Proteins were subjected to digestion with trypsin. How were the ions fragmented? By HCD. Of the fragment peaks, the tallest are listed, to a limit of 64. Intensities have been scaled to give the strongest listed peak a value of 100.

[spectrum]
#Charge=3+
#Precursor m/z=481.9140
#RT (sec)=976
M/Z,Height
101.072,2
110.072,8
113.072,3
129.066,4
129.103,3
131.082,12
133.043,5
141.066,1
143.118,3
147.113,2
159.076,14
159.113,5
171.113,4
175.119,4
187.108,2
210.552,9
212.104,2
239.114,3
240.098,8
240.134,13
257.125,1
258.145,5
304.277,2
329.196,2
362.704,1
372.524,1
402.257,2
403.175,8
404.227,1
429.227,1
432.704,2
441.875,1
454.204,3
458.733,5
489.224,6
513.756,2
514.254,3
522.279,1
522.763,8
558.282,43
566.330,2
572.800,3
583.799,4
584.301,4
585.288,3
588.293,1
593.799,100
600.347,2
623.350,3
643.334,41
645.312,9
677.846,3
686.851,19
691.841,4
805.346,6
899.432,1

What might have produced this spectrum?
ASVAAQQQEEARR
Estimated confidence: high

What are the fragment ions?
Imm-Q (101.072), a2 (131.082), b2-H2O (141.066), int. VA-CO (143.118), b2 (159.076), int. SV-CO (159.113), int. VA (171.113), y1 (175.119), int. SV (187.108), b3-H2O (240.134), int. QQ (257.125), b3 (258.145), y3 (402.257), y11 3+ (429.227), y7 2+ (458.733), y8-H2O 2+ (513.756), y8-NH3 2+ (514.254), y8 2+ (522.763), y9 2+ (558.282), y10-NH3 2+ (585.288), y10 2+ (593.799), y11 2+ (643.334), y12-H2O 2+ (677.846), y12 2+ (686.851), y7-NH3 (899.432)